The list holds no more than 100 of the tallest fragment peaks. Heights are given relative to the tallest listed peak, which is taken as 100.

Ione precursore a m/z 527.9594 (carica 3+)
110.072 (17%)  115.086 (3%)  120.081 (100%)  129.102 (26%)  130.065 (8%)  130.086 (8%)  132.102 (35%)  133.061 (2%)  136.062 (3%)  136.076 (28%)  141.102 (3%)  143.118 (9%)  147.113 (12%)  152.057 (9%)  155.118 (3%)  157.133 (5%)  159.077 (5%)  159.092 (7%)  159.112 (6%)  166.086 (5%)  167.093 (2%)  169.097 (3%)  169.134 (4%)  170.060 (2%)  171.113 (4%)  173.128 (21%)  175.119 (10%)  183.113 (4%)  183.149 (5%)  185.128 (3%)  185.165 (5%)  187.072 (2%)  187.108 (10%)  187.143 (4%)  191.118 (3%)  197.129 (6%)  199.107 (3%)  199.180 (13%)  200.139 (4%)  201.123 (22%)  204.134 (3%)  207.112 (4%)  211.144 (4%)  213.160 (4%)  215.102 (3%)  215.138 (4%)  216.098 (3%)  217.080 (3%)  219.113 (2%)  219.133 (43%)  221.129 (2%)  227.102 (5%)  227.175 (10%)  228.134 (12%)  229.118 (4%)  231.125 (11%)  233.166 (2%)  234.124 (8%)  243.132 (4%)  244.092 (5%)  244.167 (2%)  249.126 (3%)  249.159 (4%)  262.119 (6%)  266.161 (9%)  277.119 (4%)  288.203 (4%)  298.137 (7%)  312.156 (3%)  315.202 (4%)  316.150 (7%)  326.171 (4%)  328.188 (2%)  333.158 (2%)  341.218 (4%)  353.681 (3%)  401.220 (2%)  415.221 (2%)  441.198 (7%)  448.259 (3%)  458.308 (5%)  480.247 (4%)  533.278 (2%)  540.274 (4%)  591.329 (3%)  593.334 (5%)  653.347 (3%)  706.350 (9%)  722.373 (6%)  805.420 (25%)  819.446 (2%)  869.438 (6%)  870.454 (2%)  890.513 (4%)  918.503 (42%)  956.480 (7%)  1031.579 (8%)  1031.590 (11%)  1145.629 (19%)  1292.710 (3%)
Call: KHPEVDVLINFASL (prob. 0.99)
Modifications: none; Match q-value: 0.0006; Protein match: ATP-citrate synthase (Acly, Q91V92); Measured neutral mass: 1580.856 Da; Specificity: one end was not made by the enzyme; Order taken from the database: K1-H2, P3-V5
Ion assignments: [(110.072, "immonium H"), (120.081, "immonium F"), (132.102, "y1"), (159.077, "AS internal"), (185.165, "VL-CO internal"), (187.108, "VD-CO internal"), (191.118, "FA-CO internal"), (199.107, "PE-CO internal"), (199.180, "LI-CO internal"), (200.139, "IN-CO internal"), (201.123, "y2-H2O"), (213.160, "VL internal"), (215.102, "VD internal"), (219.113, "FA internal"), (219.133, "y2"), (227.102, "PE internal"), (227.175, "LI internal"), (228.134, "IN internal"), (229.118, "EV internal"), (234.124, "NF-CO internal"), (262.119, "NF internal"), (266.161, "b2"), (326.171, "PEV internal"), (328.188, "DVL internal"), (333.158, "NFA internal"), (341.218, "LIN internal"), (353.681, "b6++"), (441.198, "PEVD internal"), (533.278, "y5-H2O"), (591.329, "b5"), (653.347, "PEVDVL internal"), (706.350, "b6"), (805.420, "b7"), (890.513, "a8"), (918.503, "b8"), (1031.590, "b9"), (1145.629, "b10"), (1292.710, "b11")]

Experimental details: This sample is of Mus musculus origin. Islets (~100 per mouse) lysed in RIPA, ethanol-precipitated, reduced/alkylated (TCEP/CAA), trypsin digested; nanoLC on 50 cm C18 column, 180 min gradient, Q Exactive Plus, top-10 data-dependent HCD, triplicate injections. Experimental condition: strain: NOD; material: pancreatic islets. The peptides come from proteins digested with trypsin. Peaks come from MaxQuant's processed lists, in which most multiply charged fragments are given as 1+.